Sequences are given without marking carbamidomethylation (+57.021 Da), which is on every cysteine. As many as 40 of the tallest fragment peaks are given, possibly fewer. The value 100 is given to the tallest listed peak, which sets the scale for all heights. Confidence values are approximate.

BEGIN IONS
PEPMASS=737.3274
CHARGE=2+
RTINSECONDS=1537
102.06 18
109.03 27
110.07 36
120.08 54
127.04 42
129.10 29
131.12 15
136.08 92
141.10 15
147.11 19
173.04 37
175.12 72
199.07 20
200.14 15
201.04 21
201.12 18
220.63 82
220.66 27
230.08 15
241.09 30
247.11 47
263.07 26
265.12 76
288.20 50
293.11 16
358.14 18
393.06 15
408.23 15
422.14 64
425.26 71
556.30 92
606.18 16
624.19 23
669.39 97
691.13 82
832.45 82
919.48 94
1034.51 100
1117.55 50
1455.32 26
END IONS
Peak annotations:
- 102.06: a1
- 110.07: imm. H
- 136.08: imm. Y
- 175.12: y1
- 263.07: internal M(+15.99)D
- 265.12: a2
- 288.20: y2
- 293.11: b2
- 408.23: y3-NH3
- 422.14: b3-H2O
- 425.26: y3
- 556.30: y4
- 624.19: b5-H2O
- 669.39: y5
- 832.45: y6
- 919.48: y7
- 1034.51: y8
- 1117.55: y9-CH4SO
Call: EYM(+15.99)DSYLMHLR
Match probability: 99%
PTMs: oxidation on M3
Elemental formula: C64H96N16O20S2
Precursor mass error: -1.7 ppm
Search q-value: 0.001
Observed mass: 1472.640 Da

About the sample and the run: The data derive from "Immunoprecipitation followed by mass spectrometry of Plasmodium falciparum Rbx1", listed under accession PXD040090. Taxon: Plasmodium falciparum 3D7. Conditions of this sample: treatment: Myc-Trap immunoprecipitation; extract: anti-Myc immunoprecipitate eluate. The protease used was trypsin. Acquired on Q Exactive HF with HCD.